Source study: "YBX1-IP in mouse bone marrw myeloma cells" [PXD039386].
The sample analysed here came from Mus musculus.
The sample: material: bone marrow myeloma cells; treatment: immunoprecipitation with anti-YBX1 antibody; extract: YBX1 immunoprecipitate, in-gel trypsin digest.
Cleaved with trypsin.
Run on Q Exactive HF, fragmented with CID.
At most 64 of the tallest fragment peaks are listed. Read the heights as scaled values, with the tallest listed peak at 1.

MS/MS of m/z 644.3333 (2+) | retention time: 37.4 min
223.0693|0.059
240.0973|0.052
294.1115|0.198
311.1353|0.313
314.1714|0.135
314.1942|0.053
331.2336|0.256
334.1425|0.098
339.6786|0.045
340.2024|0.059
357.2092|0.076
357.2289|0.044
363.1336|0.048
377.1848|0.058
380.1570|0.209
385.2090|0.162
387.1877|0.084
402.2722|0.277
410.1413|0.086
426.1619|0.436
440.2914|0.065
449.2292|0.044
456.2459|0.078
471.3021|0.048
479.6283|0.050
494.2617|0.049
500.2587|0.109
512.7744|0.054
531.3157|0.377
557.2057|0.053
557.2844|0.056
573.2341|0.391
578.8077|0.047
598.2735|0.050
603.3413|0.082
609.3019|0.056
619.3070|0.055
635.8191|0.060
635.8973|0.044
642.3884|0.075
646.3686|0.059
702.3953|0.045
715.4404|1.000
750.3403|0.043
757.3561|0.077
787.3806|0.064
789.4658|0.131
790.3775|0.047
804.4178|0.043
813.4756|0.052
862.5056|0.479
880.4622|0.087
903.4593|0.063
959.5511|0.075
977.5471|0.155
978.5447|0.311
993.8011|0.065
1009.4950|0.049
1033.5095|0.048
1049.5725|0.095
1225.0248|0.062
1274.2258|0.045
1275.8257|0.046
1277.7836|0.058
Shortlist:
1. [Glu->pyro-Glu]-EQADFAIEALAK 35%
2. [Glu->pyro-Glu]-EQADFALEALAK 35%
The I/L forms fit the peaks equally well.
Precursor neutral mass: 1286.652 Da
Fragment matches (best match): 331.2336 -> y3 | 402.2722 -> y4 | 531.3157 -> y5 | 715.4404 -> y7 | 862.5056 -> y8 | 977.5471 -> y9 | 240.0973 -> b2 | 311.1353 -> b3 | 426.1619 -> b4 | 573.2341 -> b5 | 757.3561 -> b7 | 314.1942 -> y6-NH3(2+) | 223.0693 -> b2-NH3 | 294.1115 -> b3-NH3 | 635.8191 -> parent-NH3(2+) | 314.1714 -> internal AIE | 334.1425 -> internal ADF | 385.2090 -> internal AIEA